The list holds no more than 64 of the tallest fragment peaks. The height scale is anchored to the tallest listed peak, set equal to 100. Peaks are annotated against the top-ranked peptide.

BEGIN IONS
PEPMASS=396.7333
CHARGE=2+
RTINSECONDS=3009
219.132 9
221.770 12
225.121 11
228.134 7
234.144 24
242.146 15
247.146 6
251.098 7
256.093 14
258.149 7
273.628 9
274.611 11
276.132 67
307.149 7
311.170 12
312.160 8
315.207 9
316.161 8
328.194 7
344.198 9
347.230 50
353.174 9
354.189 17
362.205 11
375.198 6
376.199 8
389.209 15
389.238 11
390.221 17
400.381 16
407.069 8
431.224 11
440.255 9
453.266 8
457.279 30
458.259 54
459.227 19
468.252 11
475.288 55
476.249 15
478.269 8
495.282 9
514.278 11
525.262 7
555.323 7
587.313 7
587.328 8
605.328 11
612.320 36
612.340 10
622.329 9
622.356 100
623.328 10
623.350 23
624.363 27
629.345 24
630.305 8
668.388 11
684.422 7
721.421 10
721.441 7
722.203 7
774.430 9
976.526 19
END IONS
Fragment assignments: 234.144 (y2 +SK), 347.230 (y3 +L), 475.288 (y4 +Q), 622.356 (y5 +F), 721.421 (y6 +V), 457.279 (y4-18), 458.259 (y4-17), 605.328 (y5-17), 476.249 (int FQLS)
Candidates: {"AVFQLSK": "almost certain, 99%"}
Chemical formula: C37H61N9O10
Calculated monoisotopic mass: 791.4541 Da
Precursor error: -2.6 ppm
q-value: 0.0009
Source protein: Glycerol-3-phosphate dehydrogenase, mitochondrial (gut2, O14400)
Protein positions: 123-129
Protein's organism: Schizosaccharomyces pombe

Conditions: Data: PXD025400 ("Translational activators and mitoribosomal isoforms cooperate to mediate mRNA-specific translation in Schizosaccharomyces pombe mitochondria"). Sample species: Schizosaccharomyces pombe 927. The sample: material: mitochondria; extract: anti-cMyc immunoprecipitate. Digestion of the proteins employed trypsin. The spectra were recorded on timsTOF Pro.